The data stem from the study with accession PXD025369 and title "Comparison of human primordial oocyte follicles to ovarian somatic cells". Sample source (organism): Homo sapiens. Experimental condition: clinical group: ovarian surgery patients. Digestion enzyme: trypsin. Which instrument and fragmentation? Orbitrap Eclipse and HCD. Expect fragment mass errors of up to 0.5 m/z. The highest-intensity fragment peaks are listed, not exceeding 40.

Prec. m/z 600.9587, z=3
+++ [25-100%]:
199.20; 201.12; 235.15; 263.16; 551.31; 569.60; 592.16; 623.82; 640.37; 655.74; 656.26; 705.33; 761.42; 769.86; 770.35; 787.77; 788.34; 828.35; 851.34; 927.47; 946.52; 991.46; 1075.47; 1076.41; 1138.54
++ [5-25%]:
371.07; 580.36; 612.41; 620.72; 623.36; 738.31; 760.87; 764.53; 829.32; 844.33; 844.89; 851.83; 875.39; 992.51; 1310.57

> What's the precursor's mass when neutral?
With 1.00728 as the proton mass, (m/z − 1.00728) × 3 = 1799.854 Da.

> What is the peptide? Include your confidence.
VYEVATFYTM(+15.99)YNRK
Est. probability: 0.99

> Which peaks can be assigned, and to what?
235.15 a2
263.16 b2
569.60 y8(2+)
580.36 y4
620.72 y9(2+)
656.26 y10(2+)
705.33 y11(2+)
760.87 y12-H2O(2+)
769.86 y12(2+)
828.35 y6
829.32 y6 13C
851.34 y13(2+)
991.46 y7
992.51 y7 13C
1138.54 y8
1310.57 y10

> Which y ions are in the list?
y4, y6, y7, y8, y9, y10, y11, y12 and y13.

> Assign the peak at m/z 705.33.
The ion y11(2+) accounts for m/z 705.33: the last 11 residues (VATFYTMYNRK), charge 2+.

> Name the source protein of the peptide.
NADH dehydrogenase [ubiquinone] flavoprotein 2, mitochondrial (NDUFV2, P19404), residues 112 to 125.

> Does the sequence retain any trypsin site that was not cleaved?
1, after R13.